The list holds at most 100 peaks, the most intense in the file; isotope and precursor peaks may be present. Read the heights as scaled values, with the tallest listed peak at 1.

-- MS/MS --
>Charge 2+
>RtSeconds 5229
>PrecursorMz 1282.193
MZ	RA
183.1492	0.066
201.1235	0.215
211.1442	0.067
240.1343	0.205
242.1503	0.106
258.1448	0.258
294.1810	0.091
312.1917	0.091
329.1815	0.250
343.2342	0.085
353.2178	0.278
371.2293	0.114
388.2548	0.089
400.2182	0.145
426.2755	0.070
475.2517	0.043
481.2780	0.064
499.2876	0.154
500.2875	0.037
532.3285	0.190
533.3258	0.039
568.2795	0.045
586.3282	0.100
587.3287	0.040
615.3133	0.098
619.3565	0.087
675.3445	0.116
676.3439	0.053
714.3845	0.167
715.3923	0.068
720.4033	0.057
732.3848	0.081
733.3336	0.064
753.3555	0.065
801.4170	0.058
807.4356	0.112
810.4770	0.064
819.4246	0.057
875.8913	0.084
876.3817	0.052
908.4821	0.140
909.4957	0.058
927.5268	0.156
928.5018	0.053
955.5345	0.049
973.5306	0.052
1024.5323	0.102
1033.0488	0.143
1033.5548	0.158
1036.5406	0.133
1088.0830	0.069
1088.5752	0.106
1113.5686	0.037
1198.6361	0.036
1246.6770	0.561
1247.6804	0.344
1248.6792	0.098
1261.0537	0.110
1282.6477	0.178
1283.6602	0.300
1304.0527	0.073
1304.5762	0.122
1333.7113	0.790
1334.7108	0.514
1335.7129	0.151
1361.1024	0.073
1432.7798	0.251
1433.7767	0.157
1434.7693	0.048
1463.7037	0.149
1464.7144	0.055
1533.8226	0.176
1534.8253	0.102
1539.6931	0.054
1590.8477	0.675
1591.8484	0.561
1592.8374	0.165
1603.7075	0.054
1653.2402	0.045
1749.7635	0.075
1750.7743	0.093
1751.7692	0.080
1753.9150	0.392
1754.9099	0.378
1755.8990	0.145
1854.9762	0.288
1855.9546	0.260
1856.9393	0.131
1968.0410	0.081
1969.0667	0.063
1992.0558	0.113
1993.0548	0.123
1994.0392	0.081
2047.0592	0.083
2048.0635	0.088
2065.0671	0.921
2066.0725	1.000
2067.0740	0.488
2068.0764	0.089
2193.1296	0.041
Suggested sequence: AVSLQPLTYGTVSPIQTSTSPLFR (0.99)
Modifications: none; Molecular formula: C116H187N29O36; Intensity explained: 55%; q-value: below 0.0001; Organism: Mus musculus; Precursor neutral mass: 2562.371 Da; Order not fixed by the main ion series: A1-S3, L7-T8, P14-I15, P21-R24
Annotation: y4 532.3285; y5 619.3565; y6 720.4033; y7 807.4356; y8 908.4821; y9 1036.5406; y11 1246.6770; y12 1333.7113; y13 1432.7798; y14 1533.8226; y15 1590.8477; y16 1753.9150; y18 1968.0410; y19^2 1033.0488; b3 258.1448; b4 371.2293; b5 499.2876; b8 810.4770; b9 973.5306; y19-17^2 1024.5323; y20-18^2 1088.0830; y20-17^2 1088.5752; b3-18 240.1343; b4-18 353.2178; b5-18 481.2780; a4 343.2342; internal-PL-28 183.1492; internal-SL 201.1235; internal-PL 211.1442; internal-LQ 242.1503; internal-PLT-18 294.1810; internal-PLT 312.1917; internal-SLQ 329.1815; internal-PLTY 475.2517; b5 iso1 500.2875; y19^2 iso1 1033.5548; y11 iso1 1247.6804; y11 iso2 1248.6792; y12 iso1 1334.7108; y12 iso2 1335.7129; y13 iso1 1433.7767; y13 iso2 1434.7693; y14 iso1 1534.8253; y15 iso1 1591.8484; y16 iso1 1754.9099; y16 iso2 1755.8990

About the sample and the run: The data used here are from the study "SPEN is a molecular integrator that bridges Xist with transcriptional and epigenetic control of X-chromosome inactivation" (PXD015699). The material is from Mus musculus. Conditions of this sample: material: nuclear extract; extract: GFP-trap immunoprecipitate. Protein cleavage by trypsin. Precursors were fragmented using HCD; instrument: Q Exactive HF-X.